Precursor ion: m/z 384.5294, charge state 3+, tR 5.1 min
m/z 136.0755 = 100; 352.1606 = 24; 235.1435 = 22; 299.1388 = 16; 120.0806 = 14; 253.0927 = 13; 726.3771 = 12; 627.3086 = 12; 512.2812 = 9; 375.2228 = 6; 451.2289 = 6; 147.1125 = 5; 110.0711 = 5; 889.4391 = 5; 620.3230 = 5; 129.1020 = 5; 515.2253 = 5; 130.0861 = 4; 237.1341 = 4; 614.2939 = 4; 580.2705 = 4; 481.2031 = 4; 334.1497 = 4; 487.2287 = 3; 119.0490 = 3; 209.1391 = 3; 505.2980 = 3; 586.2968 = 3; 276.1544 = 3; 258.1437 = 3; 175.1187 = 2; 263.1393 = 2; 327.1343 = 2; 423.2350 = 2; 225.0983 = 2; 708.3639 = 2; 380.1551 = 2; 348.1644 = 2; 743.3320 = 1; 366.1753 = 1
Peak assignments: 136.0755 -> imm Y, 352.1606 -> internal-VDH, 235.1435 -> a2, 299.1388 -> internal-YY-28, 253.0927 -> internal-DH, 726.3771 -> y6, 627.3086 -> y5, 512.2812 -> y4, 375.2228 -> y3, 451.2289 -> internal-VDHV, 147.1125 -> y1, 110.0711 -> imm H, 889.4391 -> y7, 129.1020 -> y1-18, 515.2253 -> internal-YVDH, 130.0861 -> y1-17, 237.1341 -> internal-HV, 481.2031 -> internal-DHVE, 209.1391 -> internal-HV-28, 276.1544 -> y2, 258.1437 -> y2-18, 263.1393 -> b2, 327.1343 -> internal-YY, 225.0983 -> internal-DH-28, 708.3639 -> y6-18, 348.1644 -> internal-HVE-18, 366.1753 -> internal-HVE
Call: VYYVDHVEK
Confidence: 99%
Also possible: -
Molecular formula: C54H78N12O16; Monoisotopic mass: 1150.5659 Da; Bond coverage: 7 of 8; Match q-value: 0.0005; Neutral mass: 1150.566 Da

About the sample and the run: Experimental condition: material: cells. The protease here was trypsin. Run on Orbitrap Fusion Lumos.